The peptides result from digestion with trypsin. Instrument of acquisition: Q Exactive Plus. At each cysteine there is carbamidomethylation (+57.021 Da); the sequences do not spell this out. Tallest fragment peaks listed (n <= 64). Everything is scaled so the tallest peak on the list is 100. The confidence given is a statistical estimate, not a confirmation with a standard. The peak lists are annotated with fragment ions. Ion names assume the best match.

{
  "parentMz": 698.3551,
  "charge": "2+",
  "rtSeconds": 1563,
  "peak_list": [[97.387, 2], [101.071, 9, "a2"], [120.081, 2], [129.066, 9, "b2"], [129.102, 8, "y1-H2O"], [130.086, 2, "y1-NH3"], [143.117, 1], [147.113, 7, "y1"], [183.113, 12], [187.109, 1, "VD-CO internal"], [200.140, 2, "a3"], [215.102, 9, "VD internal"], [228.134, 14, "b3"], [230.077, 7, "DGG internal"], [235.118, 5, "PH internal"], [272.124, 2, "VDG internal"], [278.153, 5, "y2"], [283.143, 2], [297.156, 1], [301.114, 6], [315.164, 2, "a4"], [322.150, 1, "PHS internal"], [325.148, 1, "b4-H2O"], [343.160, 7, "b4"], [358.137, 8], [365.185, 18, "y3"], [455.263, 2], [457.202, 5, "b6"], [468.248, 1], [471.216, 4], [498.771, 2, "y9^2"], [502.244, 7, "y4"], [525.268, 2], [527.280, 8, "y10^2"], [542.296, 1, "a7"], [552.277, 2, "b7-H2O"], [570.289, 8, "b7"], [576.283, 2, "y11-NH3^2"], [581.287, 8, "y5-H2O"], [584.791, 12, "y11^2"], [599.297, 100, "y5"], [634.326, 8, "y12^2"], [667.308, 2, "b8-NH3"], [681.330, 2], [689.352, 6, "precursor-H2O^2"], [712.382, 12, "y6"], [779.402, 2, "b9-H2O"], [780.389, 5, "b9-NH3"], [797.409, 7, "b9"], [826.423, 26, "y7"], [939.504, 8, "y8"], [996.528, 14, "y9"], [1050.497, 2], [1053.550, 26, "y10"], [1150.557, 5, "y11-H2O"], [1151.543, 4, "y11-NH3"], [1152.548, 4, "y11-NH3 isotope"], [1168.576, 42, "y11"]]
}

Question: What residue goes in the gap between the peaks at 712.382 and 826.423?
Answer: The step is 114.041; asparagine (N) has residue mass 114.043 and matches it.

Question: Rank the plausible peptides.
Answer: GAVDGGLNIPHSMK - 0.99